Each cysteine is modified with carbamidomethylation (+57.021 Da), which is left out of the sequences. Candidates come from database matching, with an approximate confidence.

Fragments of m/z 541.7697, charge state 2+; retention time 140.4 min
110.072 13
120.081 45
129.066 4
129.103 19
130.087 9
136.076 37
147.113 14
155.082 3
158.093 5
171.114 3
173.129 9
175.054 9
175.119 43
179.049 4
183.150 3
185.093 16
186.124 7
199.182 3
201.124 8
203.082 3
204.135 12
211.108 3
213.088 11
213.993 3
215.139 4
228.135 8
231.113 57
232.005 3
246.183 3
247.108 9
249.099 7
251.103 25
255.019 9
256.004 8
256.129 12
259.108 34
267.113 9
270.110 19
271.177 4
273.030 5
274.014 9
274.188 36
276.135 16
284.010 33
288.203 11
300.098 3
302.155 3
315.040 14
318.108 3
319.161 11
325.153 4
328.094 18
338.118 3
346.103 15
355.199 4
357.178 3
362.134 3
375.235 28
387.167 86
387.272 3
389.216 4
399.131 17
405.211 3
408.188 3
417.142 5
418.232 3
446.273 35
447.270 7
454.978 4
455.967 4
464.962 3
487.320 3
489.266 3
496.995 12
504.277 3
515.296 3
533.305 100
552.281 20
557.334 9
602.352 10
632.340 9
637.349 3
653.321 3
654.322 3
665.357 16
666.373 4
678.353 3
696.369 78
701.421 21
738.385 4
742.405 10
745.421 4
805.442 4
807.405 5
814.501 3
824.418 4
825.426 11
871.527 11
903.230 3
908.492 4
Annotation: 120.081 (imm F), 136.076 (imm Y), 158.093 (y1-NH3), 173.129 (internal SL-CO), 175.119 (y1), 201.124 (internal SL), 231.113 (a2), 251.103 (internal YS), 259.108 (b2), 271.177 (y2-NH3), 276.135 (internal FQ), 288.203 (y2), 375.235 (y3), 387.167 (b3), 446.273 (y4), 515.296 (y5-H2O), 533.305 (y5), 678.353 (y6-H2O), 696.369 (y6), 807.405 (y7-NH3)
Peptide matches:
  (-17.03)-QFQYSASLR	0.99
Mods: cyclisation to pyroglutamate on the N-terminus; Molecular formula: C49H71N13O15; Calculated mass: 1081.5193 Da; Error: +5.2 ppm; From protein: Zinc finger and BTB domain-containing protein 11 (ZBTB11, O95625); Location: 605-613; Taxon: Homo sapiens; Order taken from the database: Q1-F2

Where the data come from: The sample analysed here came from Homo sapiens. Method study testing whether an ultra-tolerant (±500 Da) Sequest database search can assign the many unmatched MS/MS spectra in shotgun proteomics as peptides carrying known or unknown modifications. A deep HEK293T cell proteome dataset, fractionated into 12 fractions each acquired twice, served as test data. Sample conditions: strain: HEK293T; material: cells; method: Q Exactive, data-dependent MS/MS. Digestion was done with trypsin. These are HCD spectra.